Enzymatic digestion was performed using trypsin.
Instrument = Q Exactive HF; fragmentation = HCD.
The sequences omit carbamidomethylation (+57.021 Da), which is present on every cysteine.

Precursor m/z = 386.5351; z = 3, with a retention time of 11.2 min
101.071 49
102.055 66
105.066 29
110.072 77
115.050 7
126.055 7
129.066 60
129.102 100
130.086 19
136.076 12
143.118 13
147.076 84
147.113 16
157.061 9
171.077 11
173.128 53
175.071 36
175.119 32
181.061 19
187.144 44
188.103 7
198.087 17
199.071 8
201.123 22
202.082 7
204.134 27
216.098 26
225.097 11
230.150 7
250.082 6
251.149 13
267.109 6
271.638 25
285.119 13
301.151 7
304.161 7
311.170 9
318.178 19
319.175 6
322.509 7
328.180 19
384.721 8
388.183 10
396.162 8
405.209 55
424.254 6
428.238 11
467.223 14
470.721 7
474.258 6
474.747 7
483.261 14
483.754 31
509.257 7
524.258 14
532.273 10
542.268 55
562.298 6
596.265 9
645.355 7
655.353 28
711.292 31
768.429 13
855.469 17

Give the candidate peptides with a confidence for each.
SSQSLLHSNGK
How sure: 0.99

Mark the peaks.
- 147.113: y1
- 204.134: y2
- 318.178: y3
- 405.209: y4
- 542.268: y5
- 271.638: y5^2
- 655.353: y6
- 328.180: y6^2
- 768.429: y7
- 384.721: y7^2
- 855.469: y8
- 428.238: y8^2
- 175.071: b2
- 129.102: y1-H2O
- 130.086: y1-NH3
- 301.151: y3-NH3
- 388.183: y4-NH3
- 524.258: y5-H2O
- 319.175: y6-H2O^2
- 483.261: y9-H2O^2
- 483.754: y9-NH3^2
- 157.061: b2-H2O
- 285.119: b3-H2O
- 147.076: a2
- 173.128: int(SL-CO)
- 188.103: int(SQ-CO)
- 198.087: int(SQ-H2O)
- 201.123: int(SL)
- 202.082: int(SN)
- 216.098: int(SQ)
- 225.097: int(HS)
- 251.149: int(LH)
- 396.162: int(HSNG)
- 101.071: Q immonium
- 110.072: H immonium

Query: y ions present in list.
y1, y2, y3, y4, y5, y6, y7 and y8.

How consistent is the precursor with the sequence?
The mass error is -0.2 ppm, as the calculated m/z is 386.5352.

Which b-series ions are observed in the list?
b2.

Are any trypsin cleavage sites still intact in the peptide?
Zero missed sites.